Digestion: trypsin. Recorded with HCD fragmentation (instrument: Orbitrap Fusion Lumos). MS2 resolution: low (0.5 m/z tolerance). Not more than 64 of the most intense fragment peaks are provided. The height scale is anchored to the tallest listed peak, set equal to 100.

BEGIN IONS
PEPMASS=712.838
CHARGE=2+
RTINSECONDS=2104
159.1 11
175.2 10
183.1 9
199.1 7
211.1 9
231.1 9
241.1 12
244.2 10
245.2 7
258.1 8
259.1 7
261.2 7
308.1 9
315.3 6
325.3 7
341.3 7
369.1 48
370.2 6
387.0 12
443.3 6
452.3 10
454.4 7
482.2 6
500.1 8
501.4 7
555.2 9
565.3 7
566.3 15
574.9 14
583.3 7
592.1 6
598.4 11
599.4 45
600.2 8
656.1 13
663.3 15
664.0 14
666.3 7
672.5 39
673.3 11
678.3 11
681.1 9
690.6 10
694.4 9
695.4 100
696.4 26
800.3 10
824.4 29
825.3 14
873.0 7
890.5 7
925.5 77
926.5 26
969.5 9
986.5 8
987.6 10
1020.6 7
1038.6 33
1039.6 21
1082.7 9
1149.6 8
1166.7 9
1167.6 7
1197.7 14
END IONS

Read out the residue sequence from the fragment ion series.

Taking the precursor at m/z 712.838 with its charge of 2+, we get a neutral mass of 1423.661 Da.

y ladder as read from the C-terminus, with water plus a proton (19.018) as the base:
y1 175.2: +156.2 = R
y(n) 598.4: +423.2 = residues left unassigned
y(n) 695.4: +97.0 = P
y(n) 824.4: +129.0 = E
y(n) 925.5: +101.1 = T
y(n) 1038.6: +113.1 = L/I
y(n) 1166.7: +128.1 = K/Q
Taking the last y ion from MH+ leaves 258.0 = a gap consistent with E + E

These singly charged ions give only part of the sequence: <gap 258.0>(K/Q)LTEP<gap 423.2>R. L stands for leucine or isoleucine, which have the same mass.

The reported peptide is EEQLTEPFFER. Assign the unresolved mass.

258.0: EE, 258.085 by calculation
423.2: FFE, 423.179 by calculation
Whole peptide: calculated 1423.662 Da, measured 1423.661.

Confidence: 99%
Marked peaks: [(175.2, "y1+"), (598.4, "y4+"), (695.4, "y5+"), (824.4, "y6+"), (925.5, "y7+"), (1038.6, "y8+"), (1166.7, "y9+"), (678.3, "y5-NH3+"), (454.4, "y7-H2O++"), (1020.6, "y8-H2O+"), (1149.6, "y9-NH3+"), (241.1, "b2-H2O+"), (369.1, "b3-H2O+"), (482.2, "b4-H2O+"), (583.3, "b5-H2O+"), (231.1, "a2+"), (696.4, "y5+ isotope"), (825.3, "y6+ isotope"), (926.5, "y7+ isotope"), (1039.6, "y8+ isotope"), (1167.6, "y9+ isotope")]